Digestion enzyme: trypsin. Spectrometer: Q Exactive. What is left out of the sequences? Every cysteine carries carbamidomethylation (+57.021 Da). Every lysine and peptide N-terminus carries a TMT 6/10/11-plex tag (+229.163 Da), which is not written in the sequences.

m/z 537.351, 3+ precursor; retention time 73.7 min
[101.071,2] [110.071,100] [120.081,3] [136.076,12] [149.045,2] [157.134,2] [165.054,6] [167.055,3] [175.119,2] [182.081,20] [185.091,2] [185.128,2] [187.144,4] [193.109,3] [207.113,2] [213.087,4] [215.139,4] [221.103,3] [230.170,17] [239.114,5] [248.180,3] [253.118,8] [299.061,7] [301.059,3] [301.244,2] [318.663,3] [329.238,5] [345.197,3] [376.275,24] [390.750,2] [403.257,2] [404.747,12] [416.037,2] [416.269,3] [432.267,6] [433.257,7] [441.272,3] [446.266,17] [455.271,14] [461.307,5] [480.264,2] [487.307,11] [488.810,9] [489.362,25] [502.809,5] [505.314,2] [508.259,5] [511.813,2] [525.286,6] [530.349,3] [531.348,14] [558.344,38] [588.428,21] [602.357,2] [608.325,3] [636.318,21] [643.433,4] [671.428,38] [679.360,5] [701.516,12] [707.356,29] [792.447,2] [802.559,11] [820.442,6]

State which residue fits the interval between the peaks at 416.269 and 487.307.
Taking the difference yields 71.038, in agreement with alanine (A), residue mass 71.037.

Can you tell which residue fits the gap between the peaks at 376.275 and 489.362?
For a gap of 113.087, the match is leucine or isoleucine (L/I), with residue mass 113.084.

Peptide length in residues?
Residues: 11.

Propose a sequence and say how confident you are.
VSAALHTLVLK (0.99)

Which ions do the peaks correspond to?
110.07 imm H
157.13 int. AL-CO
185.13 int. AL
187.14 int. TL-CO
215.14 int. TL
221.10 int. HT-H2O
230.17 intact tag
239.11 int. HT
301.24 a1
329.24 b1
376.28 y1
404.75 b6++
416.27 b2
446.27 b7-H2O++
455.27 b7++
461.31 y6-H2O++
487.31 b3
489.36 y2
502.81 b8-H2O++
511.81 b8++
530.35 a4
531.35 precursor-H2O+++
558.34 b4
588.43 y3
643.43 a5
671.43 b5
701.52 y4
802.56 y5